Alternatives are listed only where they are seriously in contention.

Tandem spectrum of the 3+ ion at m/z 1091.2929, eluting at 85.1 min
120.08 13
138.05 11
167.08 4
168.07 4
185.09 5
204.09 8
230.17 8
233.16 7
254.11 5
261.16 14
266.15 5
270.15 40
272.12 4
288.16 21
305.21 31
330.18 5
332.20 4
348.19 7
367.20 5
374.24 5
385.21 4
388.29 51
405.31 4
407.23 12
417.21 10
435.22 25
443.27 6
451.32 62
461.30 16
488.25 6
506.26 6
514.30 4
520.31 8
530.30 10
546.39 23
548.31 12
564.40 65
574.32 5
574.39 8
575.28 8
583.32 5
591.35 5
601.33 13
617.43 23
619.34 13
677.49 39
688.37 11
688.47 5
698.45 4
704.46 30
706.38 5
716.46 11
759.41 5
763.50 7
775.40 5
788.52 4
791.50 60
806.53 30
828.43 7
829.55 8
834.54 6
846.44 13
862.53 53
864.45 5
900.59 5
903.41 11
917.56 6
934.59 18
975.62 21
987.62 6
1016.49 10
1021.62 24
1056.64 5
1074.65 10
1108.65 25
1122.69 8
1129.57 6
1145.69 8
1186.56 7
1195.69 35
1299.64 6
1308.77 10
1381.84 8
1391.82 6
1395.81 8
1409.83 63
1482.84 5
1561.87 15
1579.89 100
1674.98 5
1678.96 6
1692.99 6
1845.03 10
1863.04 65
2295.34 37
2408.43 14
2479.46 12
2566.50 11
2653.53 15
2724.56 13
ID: SSLFLASSALK[+304.2071]PSVPSSLSSSQEILK[+304.2071] (prob. 0.99)
PTMs: a TMTpro tag on K11 and a TMTpro tag on K26
Elemental formula: C134[13C]14H249N31[15N]4O46
Calculated monoisotopic mass: 3270.8572 Da
Mass error: -0.1 ppm
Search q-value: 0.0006
Source protein: Ankyrin-3 (Ank3, O70511)
Protein positions: 1878-1903
Precursor neutral mass: 3270.857 Da
Order not shown by the fragments: S1-L3, P12-S13
Peak annotations: 120.08: imm(F) | 167.08: int(PS-H2O) | 185.09: int(PS) | 233.16: int(LF-CO) | 254.11: int(PSS-H2O) | 261.16: int(LF) | 270.15: b(3)-H2O+ | 272.12: int(PSS) | 288.16: b(3)+ | 305.21: whole tag | 330.18: int(SLF-H2O) | 332.20: int(FLA) | 348.19: int(SLF) | 374.24: int(LFL) | 385.21: int(PSSL) | 407.23: a(4)+ | 417.21: b(4)-H2O+ | 435.22: b(4)+ | 451.32: y(1)+ | 520.31: a(5)+ | 530.30: b(5)-H2O+ | 546.39: y(2)-H2O+ | 548.31: b(5)+ | 564.40: y(2)+ | 591.35: a(6)+ | 601.33: b(6)-H2O+ | 617.43: int(ALK[+304.2071]) | 619.34: b(6)+ | 677.49: y(3)+ | 688.37: b(7)-H2O+ | 704.46: int(SALK[+304.2071]) | 706.38: b(7)+ | 716.46: int(K[+304.2071]PSV) | 775.40: b(8)-H2O+ | 788.52: y(4)-H2O+ | 806.53: y(4)+ | 846.44: b(9)-H2O+ | 864.45: b(9)+ | 917.56: y(5)-NH3+ | 934.59: y(5)+ | 1021.62: y(6)+ | 1108.65: y(7)+ | 1195.69: y(8)+ | 1308.77: y(9)+ | 1381.84: a(11)+ | 1391.82: b(11)-H2O+ | 1395.81: y(10)+ | 1409.83: b(11)+ | 1482.84: y(11)+ | 1561.87: y(12)-H2O+ | 1579.89: y(12)+ | 1674.98: b(14)-H2O+ | 1678.96: y(13)+ | 1692.99: b(14)+ | 1845.03: y(15)-H2O+ | 1863.04: y(15)+ | 2295.34: y(16)+ | 2408.43: y(17)+ | 2479.46: y(18)+ | 2566.50: y(19)+ | 2653.53: y(20)+ | 2724.56: y(21)+

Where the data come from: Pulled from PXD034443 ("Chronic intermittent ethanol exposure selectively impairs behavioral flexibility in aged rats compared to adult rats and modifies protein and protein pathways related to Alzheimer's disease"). Organism of origin: Rattus norvegicus. Recorded for this sample: material: hippocampus; time: young adult (8 weeks old at start); tmt mix: ethanol gavage and water gavage rats; fraction: 14. The protease here was trypsin. Instrument | Q Exactive HF.